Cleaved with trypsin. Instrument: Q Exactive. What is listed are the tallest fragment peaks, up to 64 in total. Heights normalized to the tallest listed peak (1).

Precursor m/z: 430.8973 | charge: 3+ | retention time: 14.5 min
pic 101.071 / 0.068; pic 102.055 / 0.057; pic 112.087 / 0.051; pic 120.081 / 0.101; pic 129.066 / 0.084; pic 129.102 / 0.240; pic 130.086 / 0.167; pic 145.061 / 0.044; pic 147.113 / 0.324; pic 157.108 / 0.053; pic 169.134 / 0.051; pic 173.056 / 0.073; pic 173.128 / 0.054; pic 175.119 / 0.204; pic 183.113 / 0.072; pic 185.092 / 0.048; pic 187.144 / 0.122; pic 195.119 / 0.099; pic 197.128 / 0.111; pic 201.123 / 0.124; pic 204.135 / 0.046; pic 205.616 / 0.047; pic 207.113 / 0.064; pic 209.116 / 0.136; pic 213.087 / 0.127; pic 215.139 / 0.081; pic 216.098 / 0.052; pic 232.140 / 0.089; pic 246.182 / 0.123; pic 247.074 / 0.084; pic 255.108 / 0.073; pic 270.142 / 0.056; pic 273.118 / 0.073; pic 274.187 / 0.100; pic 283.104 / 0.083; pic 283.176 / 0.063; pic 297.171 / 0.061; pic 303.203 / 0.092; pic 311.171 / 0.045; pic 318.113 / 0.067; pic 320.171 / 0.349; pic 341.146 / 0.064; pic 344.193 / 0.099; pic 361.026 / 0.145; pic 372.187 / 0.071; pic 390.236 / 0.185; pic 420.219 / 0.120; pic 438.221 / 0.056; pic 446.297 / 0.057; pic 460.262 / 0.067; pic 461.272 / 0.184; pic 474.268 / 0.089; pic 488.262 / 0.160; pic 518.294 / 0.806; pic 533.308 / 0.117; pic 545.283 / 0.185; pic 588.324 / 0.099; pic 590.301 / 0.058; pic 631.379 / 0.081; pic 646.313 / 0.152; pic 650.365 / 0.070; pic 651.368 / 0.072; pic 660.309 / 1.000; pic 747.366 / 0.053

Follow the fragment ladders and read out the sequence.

Charge 3+ and m/z 430.8973 put the neutral mass of the precursor at 1289.670 Da.

The y series goes from the C-terminus, and its starting value is water plus a proton (19.018):
y1 147.113: +128.095 = K
y2 246.182: +99.069 = V
y3 303.203: +57.021 = G
y4 390.236: +87.033 = S
y5 461.272: +71.036 = A
y6 518.294: +57.022 = G
y7 631.379: +113.085 = L/I
The gap from the last y ion to the whole peptide (MH+) is 659.30, which corresponds to a gap that this step does not resolve

b series | from N-terminus | start H+ (1.007):
b2 320.171: +319.164 = a gap that may be R + Y (this step gives no order)
b4 488.262: +168.091 = a gap that may be A + P (this step gives no order)
b5 545.283: +57.021 = G
b6 660.309: +115.026 = D

So far the sequence reads [gap 319.164][gap 168.091]GDLGASGVK, with masses in place of the unread parts. Read L as L or I.

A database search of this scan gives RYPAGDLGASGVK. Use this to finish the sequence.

RY weighs 319.164, for the gap of 319.164.
PA weighs 168.090, for the gap of 168.091.
The whole peptide comes to 1289.673 Da, against 1289.670 measured.

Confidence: secure, 99%
Matched peaks: 101.07 = internal AG-CO, 112.09 = imm. R-NH3, 129.07 = internal AG, 129.10 = y1-H2O, 130.09 = y1-NH3, 145.06 = internal SG, 147.11 = y1, 173.06 = internal GD, 209.12 = b3++, 216.10 = internal GAS, 246.18 = y2, 273.12 = internal GASG, 303.20 = y3, 320.17 = b2, 341.15 = internal PAGD, 390.24 = y4, 461.27 = y5, 488.26 = b4, 518.29 = y6, 545.28 = b5, 631.38 = y7, 660.31 = b6